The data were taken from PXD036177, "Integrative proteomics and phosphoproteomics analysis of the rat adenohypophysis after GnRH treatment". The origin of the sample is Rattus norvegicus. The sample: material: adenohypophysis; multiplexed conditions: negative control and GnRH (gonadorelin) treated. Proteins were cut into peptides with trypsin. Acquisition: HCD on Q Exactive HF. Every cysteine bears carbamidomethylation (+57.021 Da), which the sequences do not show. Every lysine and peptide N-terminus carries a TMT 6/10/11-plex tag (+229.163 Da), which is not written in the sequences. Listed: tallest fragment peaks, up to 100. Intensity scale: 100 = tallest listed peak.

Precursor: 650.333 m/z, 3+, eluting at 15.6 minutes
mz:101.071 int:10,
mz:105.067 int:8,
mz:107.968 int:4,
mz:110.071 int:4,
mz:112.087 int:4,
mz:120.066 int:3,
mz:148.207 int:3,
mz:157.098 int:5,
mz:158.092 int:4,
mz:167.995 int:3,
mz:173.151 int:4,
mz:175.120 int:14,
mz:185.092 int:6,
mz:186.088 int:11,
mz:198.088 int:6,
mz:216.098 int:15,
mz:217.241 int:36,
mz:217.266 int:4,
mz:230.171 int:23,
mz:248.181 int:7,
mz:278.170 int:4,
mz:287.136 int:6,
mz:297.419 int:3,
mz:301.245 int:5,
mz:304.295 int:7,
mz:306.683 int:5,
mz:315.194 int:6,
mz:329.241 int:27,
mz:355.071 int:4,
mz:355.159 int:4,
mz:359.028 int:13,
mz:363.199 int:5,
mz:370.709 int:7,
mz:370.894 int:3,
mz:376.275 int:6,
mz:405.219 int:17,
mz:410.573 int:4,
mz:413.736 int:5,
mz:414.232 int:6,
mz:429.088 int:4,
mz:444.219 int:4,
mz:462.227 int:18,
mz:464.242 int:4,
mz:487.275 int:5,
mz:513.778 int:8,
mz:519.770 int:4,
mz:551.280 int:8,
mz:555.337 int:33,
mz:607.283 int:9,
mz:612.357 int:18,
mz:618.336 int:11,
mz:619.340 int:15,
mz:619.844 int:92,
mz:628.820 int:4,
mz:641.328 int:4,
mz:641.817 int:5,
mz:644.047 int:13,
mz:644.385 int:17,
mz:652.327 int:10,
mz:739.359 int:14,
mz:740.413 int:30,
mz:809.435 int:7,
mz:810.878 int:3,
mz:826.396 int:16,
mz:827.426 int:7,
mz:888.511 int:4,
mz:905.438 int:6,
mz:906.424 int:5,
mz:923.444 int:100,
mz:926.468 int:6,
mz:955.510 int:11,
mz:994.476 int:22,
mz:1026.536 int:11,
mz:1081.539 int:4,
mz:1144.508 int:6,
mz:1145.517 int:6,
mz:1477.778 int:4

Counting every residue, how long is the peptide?
The peptide has 17 residues.

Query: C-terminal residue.
That is arginine (R).

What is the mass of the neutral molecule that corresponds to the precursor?
Using (m/z − 1.00728) × 3, the mass is 1947.977 Da.

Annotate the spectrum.
923.444 → y9
555.337 → b3
740.413 → b5
329.241 → b1
230.171 → cleaved tag
994.476 → y10
462.227 → y9^2
612.357 → b4
826.396 → y8
216.098 → QS internal
175.120 → y1
739.359 → y7
1026.536 → b8
186.088 → GQ internal
955.510 → b7
101.071 → immonium Q
652.327 → y6
551.280 → y5
809.435 → b6-18
198.088 → QS-18 internal
185.092 → PS internal
287.136 → SQA internal
905.438 → y9-18
906.424 → y9-17
301.245 → a1
363.199 → y3
157.098 → PS-28 internal
464.242 → y4
158.092 → y1-17
112.087 → immonium R-17
810.878 → y16^2

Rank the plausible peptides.
VPEGQSQAPSSTSTSTR
Certainty: high, 99%

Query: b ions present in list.
b1, b3, b4, b5, b7 and b8.